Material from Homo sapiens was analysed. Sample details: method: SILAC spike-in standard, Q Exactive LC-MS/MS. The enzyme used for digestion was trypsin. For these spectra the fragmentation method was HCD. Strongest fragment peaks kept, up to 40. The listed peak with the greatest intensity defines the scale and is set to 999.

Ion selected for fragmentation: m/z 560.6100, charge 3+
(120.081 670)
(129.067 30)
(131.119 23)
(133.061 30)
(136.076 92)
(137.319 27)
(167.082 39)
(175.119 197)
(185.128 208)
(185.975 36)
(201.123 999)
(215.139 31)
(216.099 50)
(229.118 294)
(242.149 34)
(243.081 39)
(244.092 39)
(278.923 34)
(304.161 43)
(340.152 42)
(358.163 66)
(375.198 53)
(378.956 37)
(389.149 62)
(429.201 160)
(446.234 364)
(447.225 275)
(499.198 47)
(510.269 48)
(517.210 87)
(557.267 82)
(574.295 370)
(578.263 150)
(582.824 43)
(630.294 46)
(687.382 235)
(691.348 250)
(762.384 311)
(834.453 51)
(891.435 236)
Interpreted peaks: F immonium = 120.081, y1 = 175.119, b2-NH3 = 243.081, y2 = 304.161, y3 = 375.198, b3 = 389.149, y4 = 446.234, b4-H2O = 499.198, b4 = 517.210, y5-NH3 = 557.267, y5 = 574.295, b5 = 630.294, y6 = 687.382, y7 = 834.453
Suggested sequence: QMEQISQFLQAAER via the M+1 peak - highly likely; or QMEQISQ(+0.98)FLQAAER - less likely
Either deamidation, or the instrument picked a heavier isotope.
Mods: none | Molecular formula: C71H115N21O24S | Calculated monoisotopic mass: 1677.8145 Da | Intensity explained: 40% | Protein's organism: Homo sapiens | Neutral mass: 1678.808 Da (M+1 peak) | Stretches of unproven order: Q1-E3, S6-Q7